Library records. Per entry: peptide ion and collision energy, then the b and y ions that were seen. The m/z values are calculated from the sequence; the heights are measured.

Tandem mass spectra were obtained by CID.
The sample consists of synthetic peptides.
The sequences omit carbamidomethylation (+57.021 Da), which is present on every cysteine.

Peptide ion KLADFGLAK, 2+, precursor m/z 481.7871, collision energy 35
147.113 : 32 [y1]
218.150 : 59 [y2]
242.186 : 63 [b2]
268.166 : 1 [y5^2]
288.163 : 1 [b5^2]
313.223 : 24 [b3]
325.679 : 1 [y6^2]
331.234 : 14 [y3]
361.198 : 5 [y7^2]
373.216 : 3 [b7^2]
388.255 : 37 [y4]
408.734 : 3 [b8^2]
417.740 : 11 [y8^2]
428.250 : 334 [b4]
535.324 : 595 [y5]
575.319 : 34 [b5]
632.340 : 25 [b6]
650.351 : 135 [y6]
721.388 : 941 [y7]
745.424 : 88 [b7]
816.461 : 166 [b8]
834.472 : 1000 [y8]

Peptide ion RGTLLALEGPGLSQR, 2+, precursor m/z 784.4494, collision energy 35
303.178 : 13 [y2]
315.178 : 9 [b3]
363.237 : 3 [b7^2]
390.210 : 20 [y3]
422.220 : 15 [y8^2]
428.262 : 34 [b4]
456.269 : 4 [b9^2]
503.294 : 28 [y4]
514.280 : 17 [y10^2]
533.306 : 9 [b11^2]
541.346 : 61 [b5]
560.315 : 20 [y5]
589.848 : 7 [b12^2]
612.383 : 120 [b6]
627.364 : 6 [y12^2]
633.364 : 17 [b13^2]
657.368 : 98 [y6]
697.394 : 224 [b14^2]
706.399 : 3 [y14^2]
714.389 : 1000 [y7]
725.467 : 160 [b7]
843.432 : 94 [y8]
854.509 : 883 [b8]
911.531 : 176 [b9]
956.516 : 98 [y9]
1008.584 : 8 [b10]
1027.553 : 149 [y10]
1065.605 : 96 [b11]
1140.637 : 71 [y11]
1178.689 : 142 [b12]
1253.721 : 38 [y12]
1265.721 : 59 [b13]
1354.769 : 36 [y13]
1393.780 : 141 [b14]
1411.790 : 149 [y14]

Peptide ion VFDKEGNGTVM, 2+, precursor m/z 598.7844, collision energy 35
247.144 : 249 [b2]
249.127 : 263 [y2]
310.158 : 8 [b5^2]
350.174 : 22 [y3]
362.171 : 216 [b3]
407.196 : 57 [y4]
418.203 : 18 [y8^2]
424.201 : 37 [b8^2]
474.725 : 114 [b9^2]
475.716 : 76 [y9^2]
490.266 : 145 [b4]
521.239 : 53 [y5]
524.259 : 511 [b10^2]
549.250 : 247 [y10^2]
578.260 : 115 [y6]
619.309 : 134 [b5]
676.330 : 103 [b6]
707.303 : 137 [y7]
790.373 : 217 [b7]
835.398 : 206 [y8]
847.394 : 72 [b8]
948.442 : 570 [b9]
950.425 : 1000 [y9]
1047.510 : 556 [b10]
1097.493 : 62 [y10]

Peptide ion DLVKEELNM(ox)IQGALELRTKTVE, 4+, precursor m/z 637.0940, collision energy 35
229.118 : 45 [b2]
238.639 : 1 [y4^2]
245.145 : 12 [y6^3]
247.129 : 4 [y2]
293.166 : 2 [b5^2]
328.187 : 34 [b3]
348.177 : 3 [y3]
363.549 : 3 [y9^3]
367.214 : 4 [y6^2]
387.228 : 5 [y10^3]
406.235 : 4 [y11^3]
414.229 : 5 [b7^2]
423.756 : 36 [y7^2]
448.921 : 41 [y12^3]
456.282 : 9 [b4]
471.251 : 36 [b8^2]
476.271 : 4 [y4]
488.277 : 25 [y8^2]
544.768 : 266 [b9^2]
544.819 : 266 [y9^2]
573.642 : 202 [y15^3]
577.319 : 11 [y5]
580.338 : 54 [y10^2]
585.324 : 20 [b5]
601.310 : 142 [b10^2]
608.848 : 511 [y11^2]
611.336 : 47 [y16^3]
654.351 : 10 [y17^3]
665.340 : 65 [b11^2]
672.878 : 1000 [y12^2]
690.701 : 14 [b18^3]
693.850 : 52 [b12^2]
697.365 : 15 [y18^3]
714.367 : 49 [b6]
729.369 : 499 [b13^2]
729.420 : 499 [y13^2]
733.400 : 9 [b19^3]
733.420 : 9 [y6]
740.063 : 164 [y19^3]
785.911 : 48 [b14^2]
800.105 : 38 [b21^3]
802.937 : 123 [y14^2]
827.451 : 88 [b7]
846.504 : 14 [y7]
850.432 : 21 [b15^2]
859.959 : 56 [y15^2]
916.501 : 3 [y16^2]
941.494 : 38 [b8]
975.547 : 4 [y8]
985.025 : 3 [b17^2]
1035.549 : 1 [b18^2]
1045.544 : 6 [y18^2]
1088.529 : 70 [b9]
1088.631 : 70 [y9]
1099.596 : 1 [b19^2]
1109.591 : 1 [y19^2]
1150.120 : 1 [b20^2]
1159.668 : 1 [y10]
1199.654 : 1 [b21^2]
1201.613 : 14 [b10]
1215.667 : 1 [y21^2]
1216.690 : 1 [y11]
1329.672 : 1 [b11]

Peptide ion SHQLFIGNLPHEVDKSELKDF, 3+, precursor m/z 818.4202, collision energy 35
261.650 : 11 [y4^2]
281.113 : 32 [y2]
326.171 : 5 [y5^2]
353.157 : 178 [b3]
369.687 : 25 [y6^2]
392.211 : 46 [b7^2]
409.208 : 46 [y3]
449.233 : 31 [b8^2]
466.241 : 138 [b4]
491.248 : 23 [y8^2]
505.775 : 38 [b9^2]
522.292 : 103 [y4]
554.301 : 34 [b10^2]
605.304 : 24 [y10^2]
613.309 : 230 [b5]
622.830 : 47 [b11^2]
651.335 : 49 [y5]
673.833 : 83 [y11^2]
687.352 : 164 [b12^2]
722.359 : 428 [y12^2]
726.393 : 577 [b6]
738.367 : 245 [y6]
778.901 : 157 [y13^2]
783.415 : 177 [b7]
794.399 : 326 [b14^2]
835.923 : 84 [y14^2]
858.447 : 32 [b15^2]
864.434 : 451 [y15^2]
866.462 : 281 [y7]
897.458 : 87 [b8]
901.963 : 91 [b16^2]
920.976 : 643 [y16^2]
966.484 : 195 [b17^2]
981.489 : 221 [y8]
994.510 : 371 [y17^2]
1010.542 : 164 [b9]
1023.026 : 373 [b18^2]
1051.052 : 929 [y18^2]
1080.557 : 184 [y9]
1087.074 : 57 [b19^2]
1107.595 : 832 [b10]
1115.081 : 1000 [y19^2]
1144.587 : 100 [b20^2]
1183.611 : 6 [y20^2]
1209.600 : 39 [y10]
1244.653 : 22 [b11]
1346.659 : 47 [y11]
1373.696 : 9 [b12]
1443.711 : 59 [y12]
1472.765 : 5 [b13]
1556.796 : 12 [y13]
1587.791 : 9 [b14]
1670.838 : 5 [y14]
1727.860 : 25 [y15]
1840.944 : 3 [y16]

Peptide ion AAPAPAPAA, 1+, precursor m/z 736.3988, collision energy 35
240.134 : 11 [b3]
258.145 : 143 [y3]
311.171 : 40 [b4]
329.182 : 10 [y4]
408.224 : 34 [b5]
426.235 : 567 [y5]
479.261 : 383 [b6]
497.272 : 27 [y6]
576.314 : 24 [b7]
594.325 : 1000 [y7]
647.351 : 158 [b8]
665.362 : 16 [y8]

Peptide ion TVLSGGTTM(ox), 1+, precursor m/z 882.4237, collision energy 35
267.101 : 29 [y2]
314.207 : 7 [b3]
368.149 : 95 [y3]
401.239 : 10 [b4]
425.170 : 51 [y4]
458.261 : 13 [b5]
482.192 : 210 [y5]
515.282 : 54 [b6]
569.224 : 514 [y6]
616.330 : 156 [b7]
682.308 : 1000 [y7]
717.378 : 237 [b8]
781.376 : 14 [y8]

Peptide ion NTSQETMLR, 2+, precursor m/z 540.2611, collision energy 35
175.119 : 211 [y1]
216.098 : 439 [b2]
288.203 : 140 [y2]
303.130 : 89 [b3]
325.171 : 16 [y5^2]
389.200 : 23 [y6^2]
419.243 : 162 [y3]
431.188 : 74 [b4]
432.716 : 126 [y7^2]
483.240 : 209 [y8^2]
520.291 : 293 [y4]
560.231 : 91 [b5]
649.334 : 331 [y5]
661.279 : 42 [b6]
777.392 : 396 [y6]
792.319 : 48 [b7]
864.424 : 1000 [y7]
905.403 : 149 [b8]
965.472 : 18 [y8]

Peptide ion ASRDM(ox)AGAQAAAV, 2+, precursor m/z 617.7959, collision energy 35
189.123 : 11 [y2]
260.160 : 12 [y3]
315.178 : 13 [b3]
331.198 : 18 [y4]
353.153 : 1 [b7^2]
388.671 : 2 [b8^2]
430.204 : 9 [b4]
452.701 : 24 [b9^2]
459.256 : 27 [y5]
488.219 : 164 [b10^2]
523.738 : 713 [b11^2]
530.293 : 7 [y6]
538.761 : 3 [y11^2]
559.256 : 1000 [b12^2]
577.240 : 36 [b5]
582.277 : 2 [y12^2]
587.315 : 8 [y7]
648.277 : 35 [b6]
658.352 : 7 [y8]
705.298 : 19 [b7]
776.336 : 57 [b8]
805.387 : 5 [y9]
904.394 : 86 [b9]
920.414 : 8 [y10]
975.431 : 79 [b10]
1046.468 : 70 [b11]
1076.515 : 1 [y11]
1117.505 : 6 [b12]

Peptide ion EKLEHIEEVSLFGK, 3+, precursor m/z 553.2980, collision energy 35
176.105 : 14 [y3^2]
186.118 : 35 [b3^2]
204.134 : 54 [y2]
258.145 : 29 [b2]
319.169 : 25 [b5^2]
325.697 : 10 [y6^2]
351.203 : 173 [y3]
371.229 : 633 [b3]
375.711 : 74 [b6^2]
390.219 : 31 [y7^2]
440.232 : 179 [b7^2]
454.740 : 55 [y8^2]
464.287 : 164 [y4]
500.271 : 47 [b4]
511.282 : 385 [y9^2]
551.319 : 75 [y5]
579.811 : 151 [y10^2]
597.804 : 17 [b10^2]
637.330 : 148 [b5]
644.333 : 249 [y11^2]
650.387 : 201 [y6]
654.346 : 351 [b11^2]
700.875 : 1000 [y12^2]
750.414 : 36 [b6]
756.391 : 212 [b13^2]
764.922 : 62 [y13^2]
779.430 : 282 [y7]
879.457 : 94 [b7]
908.472 : 258 [y8]
1008.500 : 23 [b8]
1158.615 : 7 [y10]
1194.600 : 5 [b10]